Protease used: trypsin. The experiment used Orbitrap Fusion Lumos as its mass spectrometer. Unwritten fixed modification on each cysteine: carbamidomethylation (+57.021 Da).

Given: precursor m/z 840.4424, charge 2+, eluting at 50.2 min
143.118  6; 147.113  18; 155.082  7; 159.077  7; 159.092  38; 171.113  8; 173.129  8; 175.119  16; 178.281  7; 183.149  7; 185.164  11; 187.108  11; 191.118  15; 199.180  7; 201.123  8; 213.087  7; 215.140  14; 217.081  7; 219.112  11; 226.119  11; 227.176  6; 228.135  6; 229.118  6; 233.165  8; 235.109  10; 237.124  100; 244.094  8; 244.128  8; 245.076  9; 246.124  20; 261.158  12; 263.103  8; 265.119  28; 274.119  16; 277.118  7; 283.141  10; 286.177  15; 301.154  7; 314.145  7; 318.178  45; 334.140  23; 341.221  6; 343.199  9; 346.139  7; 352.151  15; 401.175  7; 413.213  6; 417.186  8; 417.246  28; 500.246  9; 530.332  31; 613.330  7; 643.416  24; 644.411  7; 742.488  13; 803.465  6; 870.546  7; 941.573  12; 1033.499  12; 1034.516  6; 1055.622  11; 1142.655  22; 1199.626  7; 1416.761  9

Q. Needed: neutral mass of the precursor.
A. The expression (m/z − 1.00728) × 2 evaluates to 1678.870 Da.

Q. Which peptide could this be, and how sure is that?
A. TYSWSNAQVILVGNK
Chance of being right: 0.99
Lower-ranked matches: none

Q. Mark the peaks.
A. y1 at 147.113, y2 at 261.158, y3 at 318.178, y4 at 417.246, y5 at 530.332, y6 at 643.416, y7 at 742.488, y8 at 870.546, y9 at 941.573, y10 at 1055.622, y11 at 1142.655, b2 at 265.119, b3 at 352.151, y2-NH3 at 244.128, y3-NH3 at 301.154, b3-H2O at 334.140, a2 at 237.124, int(IL-CO) at 199.180, int(IL) at 227.176, int(QV) at 228.135, int(SW-CO) at 246.124, int(SW) at 274.119, int(NAQ) at 314.145, int(QVI) at 341.221, int(NAQV) at 413.213, Imm-W at 159.092

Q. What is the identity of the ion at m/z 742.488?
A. The m/z 742.488 peak is y7, meaning the last 7 residues (VILVGNK), charge 1+.